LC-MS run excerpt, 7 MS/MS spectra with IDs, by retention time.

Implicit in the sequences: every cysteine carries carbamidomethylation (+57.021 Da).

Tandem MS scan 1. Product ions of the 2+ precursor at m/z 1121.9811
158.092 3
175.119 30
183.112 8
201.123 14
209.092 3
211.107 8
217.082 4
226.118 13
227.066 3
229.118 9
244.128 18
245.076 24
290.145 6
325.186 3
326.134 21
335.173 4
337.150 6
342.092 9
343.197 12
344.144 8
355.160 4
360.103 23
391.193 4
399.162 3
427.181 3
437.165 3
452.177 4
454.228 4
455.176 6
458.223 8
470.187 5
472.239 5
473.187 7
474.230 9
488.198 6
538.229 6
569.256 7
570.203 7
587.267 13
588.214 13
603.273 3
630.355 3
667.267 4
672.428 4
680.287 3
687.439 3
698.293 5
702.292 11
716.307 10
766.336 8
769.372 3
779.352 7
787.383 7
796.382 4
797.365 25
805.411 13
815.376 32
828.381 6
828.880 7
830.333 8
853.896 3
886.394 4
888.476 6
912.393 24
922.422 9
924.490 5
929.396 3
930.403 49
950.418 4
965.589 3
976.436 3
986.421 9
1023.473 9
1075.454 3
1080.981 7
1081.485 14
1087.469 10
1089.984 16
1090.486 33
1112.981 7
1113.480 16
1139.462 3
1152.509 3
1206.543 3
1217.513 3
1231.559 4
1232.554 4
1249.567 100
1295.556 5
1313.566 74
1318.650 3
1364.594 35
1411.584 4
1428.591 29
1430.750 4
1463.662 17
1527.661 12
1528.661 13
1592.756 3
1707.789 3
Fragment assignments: y1-NH3 = 158.092, y1 = 175.119, a2 = 201.123, b2-H2O = 211.107, internal TD = 217.082, internal DE-H2O = 227.066, b2 = 229.118, internal DK = 244.128, internal DE = 245.076, y2 = 290.145, b3-H2O = 326.134, internal DED-H2O = 342.092, internal DKV = 343.197, b3 = 344.144, internal DED = 360.103, y3 = 391.193, b4-H2O = 455.176, internal DKVD = 458.223, internal EDKV = 472.239, b4 = 473.187, y4-CH4SO = 474.230, internal DEDK = 488.198, y4 = 538.229, b5-H2O = 570.203, b5 = 588.214, y5-CH4SO = 603.273, y5 = 667.267, b6-H2O = 698.293, b6 = 716.307, y6-CH4SO = 766.336, a7 = 787.383, y14-CH4SO^2+ = 796.382, b7-H2O = 797.365, b7 = 815.376, y14^2+ = 828.381, y14^2+ isotope = 828.880, y6 = 830.333, b8-H2O = 912.393, y8-CH4SO = 922.422, y7 = 929.396, b8 = 930.403, y16^2+ = 950.418, y8 = 986.421, y9-CH4SO = 1023.473, y9 = 1087.469, parent-CH4SO^2+ = 1089.984, parent-CH4SO^2+ isotope = 1090.486, parent-H2O^2+ = 1112.981, parent-NH3^2+ = 1113.480, b10-NH3 = 1139.462, y10-CH4SO = 1152.509, y11-CH4SO = 1249.567, y11-H2O = 1295.556, y11 = 1313.566, y12-CH4SO = 1364.594, y12 = 1428.591, y13-CH4SO = 1463.662, y13 = 1527.661, y13 isotope = 1528.661
Putative peptide: EVDEDKVDPETGVYEM(+15.99)TDR, secure, 99%
Mass error: -4.8 ppm; Taxon: Acetivibrio thermocellus

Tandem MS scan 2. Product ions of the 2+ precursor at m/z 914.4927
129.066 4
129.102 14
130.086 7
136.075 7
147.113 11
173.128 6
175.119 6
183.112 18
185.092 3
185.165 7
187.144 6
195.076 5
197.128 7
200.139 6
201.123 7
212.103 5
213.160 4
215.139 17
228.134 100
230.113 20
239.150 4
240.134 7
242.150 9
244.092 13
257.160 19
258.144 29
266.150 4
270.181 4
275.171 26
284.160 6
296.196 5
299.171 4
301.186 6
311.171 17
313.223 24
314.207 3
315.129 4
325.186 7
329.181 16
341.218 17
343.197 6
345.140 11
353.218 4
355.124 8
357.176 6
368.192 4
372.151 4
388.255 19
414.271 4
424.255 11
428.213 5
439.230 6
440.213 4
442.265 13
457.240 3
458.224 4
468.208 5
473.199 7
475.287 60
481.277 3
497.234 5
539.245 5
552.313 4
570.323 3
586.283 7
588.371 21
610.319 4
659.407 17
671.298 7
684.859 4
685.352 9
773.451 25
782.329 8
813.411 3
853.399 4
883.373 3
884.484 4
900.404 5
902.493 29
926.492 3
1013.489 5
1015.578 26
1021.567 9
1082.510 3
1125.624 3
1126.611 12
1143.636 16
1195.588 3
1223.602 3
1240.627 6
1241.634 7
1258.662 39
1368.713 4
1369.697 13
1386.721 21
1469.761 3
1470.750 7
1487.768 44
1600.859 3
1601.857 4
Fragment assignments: b2 = 129.066, y1-H2O = 129.102, y1-NH3 = 130.086, y1 = 147.113, internal LS-CO = 173.128, internal LS-H2O = 183.112, internal VI-CO = 185.165, internal IT-CO = 187.144, internal IT-H2O = 197.128, a3 = 200.139, internal LS = 201.123, internal TQ-H2O = 212.103, internal VI = 213.160, internal IT = 215.139, b3 = 228.134, internal TQ = 230.113, internal QL = 242.150, internal QD = 244.092, y2-H2O = 257.160, y2-NH3 = 258.144, internal GVI = 270.181, y2 = 275.171, internal VIT-H2O = 296.196, internal NAL = 299.171, internal SIQ-H2O = 311.171, a4 = 313.223, internal VIT = 314.207, internal ENA = 315.129, internal ITQ-H2O = 325.186, internal SIQ = 329.181, b4 = 341.218, internal ITQ = 343.197, internal TQD = 345.140, internal DQL = 357.176, internal QDQ = 372.151, y3 = 388.255, a5 = 414.271, b5-H2O = 424.255, internal LENA = 428.213, b5 = 442.265, internal ITQD = 458.224, internal TQDQ = 473.199, y4 = 475.287, b6-H2O = 552.313, b6 = 570.323, y5 = 588.371, y6 = 659.407, y12-H2O^2+ = 684.859, b7 = 685.352, y7 = 773.451, b8 = 813.411, y8-H2O = 884.484, y8 = 902.493, b9 = 926.492, y9 = 1015.578, y10-H2O = 1125.624, y10-NH3 = 1126.611, y10 = 1143.636, y11-NH3 = 1241.634, y11 = 1258.662, y12-H2O = 1368.713, y12-NH3 = 1369.697, y12 = 1386.721, y13-H2O = 1469.761, y13-NH3 = 1470.750, y13 = 1487.768, y14 = 1600.859, y14 isotope = 1601.857
Putative peptide: AGVITQDQLENALSIQK, secure, 99%
Mass error: -1.6 ppm; Taxon: Acetivibrio thermocellus

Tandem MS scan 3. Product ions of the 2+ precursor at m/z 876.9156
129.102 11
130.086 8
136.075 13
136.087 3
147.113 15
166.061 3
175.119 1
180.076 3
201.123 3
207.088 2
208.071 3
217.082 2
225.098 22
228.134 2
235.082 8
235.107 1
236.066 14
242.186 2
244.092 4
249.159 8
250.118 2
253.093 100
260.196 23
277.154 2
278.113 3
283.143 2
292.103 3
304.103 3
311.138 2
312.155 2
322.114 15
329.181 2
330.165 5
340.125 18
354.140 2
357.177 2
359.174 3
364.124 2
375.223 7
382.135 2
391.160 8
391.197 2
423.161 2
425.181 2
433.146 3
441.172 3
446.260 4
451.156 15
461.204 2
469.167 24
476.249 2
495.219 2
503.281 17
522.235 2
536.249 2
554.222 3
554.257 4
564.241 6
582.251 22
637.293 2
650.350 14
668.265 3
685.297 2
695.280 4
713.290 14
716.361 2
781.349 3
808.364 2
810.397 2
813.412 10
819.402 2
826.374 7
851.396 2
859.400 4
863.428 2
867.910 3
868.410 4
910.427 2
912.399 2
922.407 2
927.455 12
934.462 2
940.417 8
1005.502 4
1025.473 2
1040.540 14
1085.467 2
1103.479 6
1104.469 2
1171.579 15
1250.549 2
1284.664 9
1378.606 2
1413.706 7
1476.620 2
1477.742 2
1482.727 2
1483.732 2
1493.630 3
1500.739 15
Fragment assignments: y1-H2O = 129.102, y1-NH3 = 130.086, immonium Y = 136.075, y1 = 147.113, internal SE = 217.082, a2 = 225.098, internal LN = 228.134, b2-H2O = 235.082, y2-H2O = 242.186, internal GAD = 244.092, internal NY-CO = 250.118, b2 = 253.093, y2 = 260.196, internal NY = 278.113, internal YF-CO = 283.143, internal YF = 311.138, internal SEL-H2O = 312.155, b3-H2O = 322.114, internal SEL = 330.165, b3 = 340.125, internal HSE = 354.140, internal GADI = 357.177, internal MLN = 359.174, y3 = 375.223, internal FGAD = 391.160, internal LNY = 391.197, internal NYF = 425.181, a4 = 441.172, y4 = 446.260, b4-H2O = 451.156, internal SELM = 461.204, b4 = 469.167, y5 = 503.281, internal MLNY = 522.235, a5 = 554.257, b5-H2O = 564.241, b5 = 582.251, y6 = 650.350, a6 = 685.297, b6-H2O = 695.280, b6 = 713.290, b7-H2O = 808.364, y14-H2O^2+ = 810.397, y7 = 813.412, y14^2+ = 819.402, b7 = 826.374, parent-H2O^2+ = 867.910, parent-NH3^2+ = 868.410, y8-NH3 = 910.427, b8-H2O = 922.407, y8 = 927.455, b8 = 940.417, y9 = 1040.540, b9-H2O = 1085.467, b9 = 1103.479, y10 = 1171.579, b10 = 1250.549, y11 = 1284.664, b12 = 1378.606, y12 = 1413.706, b13-NH3 = 1476.620, y13-H2O = 1482.727, y13-H2O isotope = 1483.732, b13 = 1493.630, y13 = 1500.739
Putative peptide: DHSELMLNYFGADIK, secure, 99%
Mass error: -1.3 ppm; Taxon: Acetivibrio thermocellus

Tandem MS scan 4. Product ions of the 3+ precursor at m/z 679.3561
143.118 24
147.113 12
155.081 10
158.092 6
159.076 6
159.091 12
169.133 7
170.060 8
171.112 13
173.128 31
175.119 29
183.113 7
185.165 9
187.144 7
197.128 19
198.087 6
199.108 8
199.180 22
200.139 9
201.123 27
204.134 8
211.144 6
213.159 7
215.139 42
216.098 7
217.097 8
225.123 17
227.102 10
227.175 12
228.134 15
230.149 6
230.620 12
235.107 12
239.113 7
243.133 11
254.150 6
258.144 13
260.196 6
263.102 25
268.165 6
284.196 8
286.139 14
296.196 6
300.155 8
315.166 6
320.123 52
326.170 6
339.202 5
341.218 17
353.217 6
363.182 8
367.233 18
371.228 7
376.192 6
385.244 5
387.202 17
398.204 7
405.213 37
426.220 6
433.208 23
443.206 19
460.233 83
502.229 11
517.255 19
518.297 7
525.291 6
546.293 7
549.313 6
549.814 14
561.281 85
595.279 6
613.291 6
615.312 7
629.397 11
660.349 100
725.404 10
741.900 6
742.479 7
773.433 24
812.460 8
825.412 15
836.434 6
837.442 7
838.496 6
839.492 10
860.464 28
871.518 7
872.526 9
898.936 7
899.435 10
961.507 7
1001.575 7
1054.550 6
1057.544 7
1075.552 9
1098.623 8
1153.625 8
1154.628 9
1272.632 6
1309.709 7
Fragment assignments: y1-NH3 = 158.092, y1 = 175.119, internal GGT-H2O = 198.087, internal GGT = 216.098, internal LGG = 228.134, y4^2+ = 230.620, a2 = 235.107, internal SLG = 258.144, b2 = 263.102, internal GII = 284.196, internal DGI = 286.139, internal SLGG = 315.166, b3 = 320.123, y3 = 363.182, internal GIIS = 371.228, a4 = 405.213, b4 = 433.208, y4-NH3 = 443.206, y4 = 460.233, a5 = 518.297, b5 = 546.293, y5 = 561.281, b6-H2O = 615.312, y6 = 660.349, y7 = 773.433, y14-H2O = 1272.632
Putative peptide: FDGIISLGGTGGTSLVTPGMR, secure, 99%
Mass error: +2.8 ppm; Taxon: Tepidimicrobium xylanilyticum

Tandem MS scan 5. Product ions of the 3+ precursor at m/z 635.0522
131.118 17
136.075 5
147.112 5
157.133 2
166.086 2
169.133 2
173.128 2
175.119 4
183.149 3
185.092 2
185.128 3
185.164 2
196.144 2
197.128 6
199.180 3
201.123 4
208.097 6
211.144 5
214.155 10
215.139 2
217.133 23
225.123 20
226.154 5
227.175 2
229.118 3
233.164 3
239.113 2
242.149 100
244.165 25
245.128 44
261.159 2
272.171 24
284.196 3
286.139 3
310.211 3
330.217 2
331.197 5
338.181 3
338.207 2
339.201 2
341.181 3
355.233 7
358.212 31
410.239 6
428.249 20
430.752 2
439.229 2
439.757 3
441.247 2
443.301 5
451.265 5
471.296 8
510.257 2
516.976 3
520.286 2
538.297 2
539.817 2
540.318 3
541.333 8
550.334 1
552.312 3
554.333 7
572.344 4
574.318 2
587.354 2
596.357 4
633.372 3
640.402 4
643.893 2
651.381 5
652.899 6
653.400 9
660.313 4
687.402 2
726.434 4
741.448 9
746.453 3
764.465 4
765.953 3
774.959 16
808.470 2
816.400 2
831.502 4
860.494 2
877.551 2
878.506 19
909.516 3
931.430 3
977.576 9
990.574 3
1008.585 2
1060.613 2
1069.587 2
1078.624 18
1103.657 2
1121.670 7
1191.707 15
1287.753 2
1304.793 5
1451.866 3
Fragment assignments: y1 = 147.112, internal TV-CO = 173.128, internal IP-CO = 183.149, internal PS = 185.092, internal LT-H2O = 197.128, internal IL-CO = 199.180, internal TV = 201.123, internal IP = 211.144, a2 = 214.155, internal LT = 215.139, internal PF-CO = 217.133, b2-NH3 = 225.123, y2-H2O = 226.154, internal IL = 227.175, internal FI-CO = 233.164, internal HT = 239.113, b2 = 242.149, y2 = 244.165, internal PF = 245.128, internal FI = 261.159, internal VLP = 310.211, y3 = 331.197, internal TVH = 338.181, b3-NH3 = 338.207, internal QIP = 339.201, b3 = 355.233, internal IPF = 358.212, y4-H2O = 410.239, y4 = 428.249, y8-H2O^2+ = 430.752, internal TVHT = 439.229, y8^2+ = 439.757, internal LTVH = 451.265, internal IPFI = 471.296, y14^3+ = 516.976, y10^2+ = 539.817, y5 = 541.333, internal PFILT = 572.344, y11-H2O^2+ = 587.354, y11^2+ = 596.357, y6 = 640.402, y12-H2O^2+ = 643.893, y12^2+ = 652.899, y12^2+ isotope = 653.400, y13^2+ = 726.434, y7 = 741.448, y14-H2O^2+ = 765.953, y14^2+ = 774.959, y15^2+ = 831.502, y8-H2O = 860.494, y8 = 878.506, y9 = 977.576, y10-H2O = 1060.613, y10 = 1078.624, y11 = 1191.707, y12-NH3 = 1287.753, y12 = 1304.793, y13 = 1451.866
Putative peptide: IQIPFILTVHTVLPSPK, secure, 99%
Mass error: +0.3 ppm; Taxon: Acetivibrio thermocellus

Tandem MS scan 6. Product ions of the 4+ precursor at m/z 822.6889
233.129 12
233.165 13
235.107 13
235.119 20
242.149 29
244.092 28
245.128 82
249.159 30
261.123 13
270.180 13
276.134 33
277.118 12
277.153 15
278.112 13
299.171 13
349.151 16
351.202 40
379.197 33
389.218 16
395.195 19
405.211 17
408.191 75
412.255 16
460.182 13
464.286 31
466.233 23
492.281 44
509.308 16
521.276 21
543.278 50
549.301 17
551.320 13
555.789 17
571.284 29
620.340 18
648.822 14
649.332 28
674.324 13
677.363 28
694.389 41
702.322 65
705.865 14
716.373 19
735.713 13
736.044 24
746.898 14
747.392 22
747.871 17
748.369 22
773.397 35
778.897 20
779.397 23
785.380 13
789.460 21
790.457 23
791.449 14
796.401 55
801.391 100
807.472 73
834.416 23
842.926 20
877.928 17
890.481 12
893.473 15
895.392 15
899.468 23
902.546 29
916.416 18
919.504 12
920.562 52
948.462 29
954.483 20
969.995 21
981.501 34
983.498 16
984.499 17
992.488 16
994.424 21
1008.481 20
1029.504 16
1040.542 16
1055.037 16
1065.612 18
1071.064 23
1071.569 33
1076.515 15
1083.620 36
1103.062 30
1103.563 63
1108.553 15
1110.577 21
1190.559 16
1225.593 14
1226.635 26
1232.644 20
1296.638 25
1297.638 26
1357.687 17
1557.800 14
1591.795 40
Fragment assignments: internal IGA = 242.149, internal ADG = 244.092, y2-NH3 = 277.118, internal IGAG = 299.171, b4-NH3 = 379.197, internal LQF = 389.218, y3 = 395.195, internal YLQ = 405.211, internal YPF = 408.191, y4 = 466.233, b5-NH3 = 492.281, b5 = 509.308, internal LYPF = 521.276, b6-NH3 = 549.301, y10^2+ = 555.789, b7-NH3 = 620.340, y12^2+ = 648.822, internal PFYLQ = 649.332, b8-NH3 = 677.363, b8 = 694.389, y6 = 716.373, y19^3+ = 735.713, y19^3+ isotope = 736.044, y14-CH4SO^2+ = 746.898, y14^2+ = 778.897, y14^2+ isotope = 779.397, b9-H2O = 789.460, internal PFYLQF = 796.401, b9 = 807.472, y15-NH3^2+ = 834.416, y15^2+ = 842.926, y8-CH4SO = 890.481, y16^2+ = 899.468, b10-H2O = 902.546, b10 = 920.562, y8 = 954.483, b11-H2O = 1065.612, y19-CH4SO^2+ = 1071.064, y19-CH4SO^2+ isotope = 1071.569, b11 = 1083.620, y19^2+ = 1103.062, y19^2+ isotope = 1103.563, y10 = 1110.577, y11 = 1225.593, y12-CH4SO = 1232.644, y12 = 1296.638, y12 isotope = 1297.638
Putative peptide: QPGLIGAGLLYPFYLQFIADGVHTHIATM(+15.99)K, secure, 99%
Mass error: +1.6 ppm; Taxon: Coprothermobacter proteolyticus

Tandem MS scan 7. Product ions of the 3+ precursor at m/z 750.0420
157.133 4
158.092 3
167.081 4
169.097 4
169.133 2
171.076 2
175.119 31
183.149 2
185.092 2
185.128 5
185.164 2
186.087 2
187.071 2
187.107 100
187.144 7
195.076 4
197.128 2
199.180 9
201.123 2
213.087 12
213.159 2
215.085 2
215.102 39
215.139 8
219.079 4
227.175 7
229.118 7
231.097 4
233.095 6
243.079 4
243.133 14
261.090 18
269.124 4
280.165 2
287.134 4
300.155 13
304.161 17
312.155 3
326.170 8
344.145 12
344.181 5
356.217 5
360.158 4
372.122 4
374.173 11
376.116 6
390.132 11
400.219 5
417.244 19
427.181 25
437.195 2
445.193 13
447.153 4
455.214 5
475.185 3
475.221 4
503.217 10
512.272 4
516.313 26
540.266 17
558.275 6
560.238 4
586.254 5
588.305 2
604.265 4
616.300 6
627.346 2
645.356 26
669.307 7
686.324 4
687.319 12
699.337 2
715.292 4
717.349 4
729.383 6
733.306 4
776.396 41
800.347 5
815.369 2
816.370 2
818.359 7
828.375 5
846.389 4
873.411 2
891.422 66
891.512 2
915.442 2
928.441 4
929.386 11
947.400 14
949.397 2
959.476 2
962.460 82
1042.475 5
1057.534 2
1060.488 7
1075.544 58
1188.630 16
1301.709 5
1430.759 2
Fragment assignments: internal LA-CO = 157.133, y1-NH3 = 158.092, y1 = 175.119, internal LA = 185.128, internal VL-CO = 185.164, internal AD = 187.071, a2 = 187.107, internal TI-CO = 187.144, internal TI-H2O = 197.128, internal LI-CO = 199.180, internal VE-CO = 201.123, internal ET-H2O = 213.087, internal VL = 213.159, b2 = 215.102, internal TI = 215.139, internal LI = 227.175, internal VE = 229.118, internal ET = 231.097, internal EM-CO = 233.095, internal EM-H2O = 243.079, internal IE = 243.133, internal EM = 261.090, y2-NH3 = 287.134, internal LAD = 300.155, y2 = 304.161, internal ETI-H2O = 326.170, b3 = 344.145, internal ETI = 344.181, internal ELI = 356.217, internal MEV = 360.158, internal EME-H2O = 372.122, internal IEM = 374.173, internal DME = 376.116, internal EME = 390.132, y3-NH3 = 400.219, y3 = 417.244, b4-H2O = 427.181, b4 = 445.193, internal ADME = 447.153, internal DMEV = 475.185, internal TIEM = 475.221, internal IEME = 503.217, y4 = 516.313, b5-H2O = 540.266, b5 = 558.275, y5-H2O = 627.346, y5 = 645.356, b6-H2O = 669.307, b6 = 687.319, y6 = 776.396, b7-H2O = 800.347, b7 = 818.359, y7-H2O = 873.411, y7 = 891.422, b8-H2O = 929.386, b8 = 947.400, y8 = 962.460, b9-H2O = 1042.475, y9-H2O = 1057.534, b9 = 1060.488, y9 = 1075.544, y10 = 1188.630, y11 = 1301.709, y12 = 1430.759
Putative peptide: DVETIEMELILADMEVLER, secure, 99%
Mass error: +1.2 ppm; Taxon: Acetivibrio thermocellus

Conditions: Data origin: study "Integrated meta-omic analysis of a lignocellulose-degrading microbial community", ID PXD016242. Conditions of this sample: organism: SEM1b microbial consortium (Ruminiclostridium thermocellum, Coprothermobacter proteolyticus, Methanothermobacter thermautotrophicus and others); material: cells from culture; medium: spruce cellulose medium; time: 18 h. The proteins were cleaved with trypsin. The measurements used Q Exactive as the mass spectrometer and HCD for fragmentation.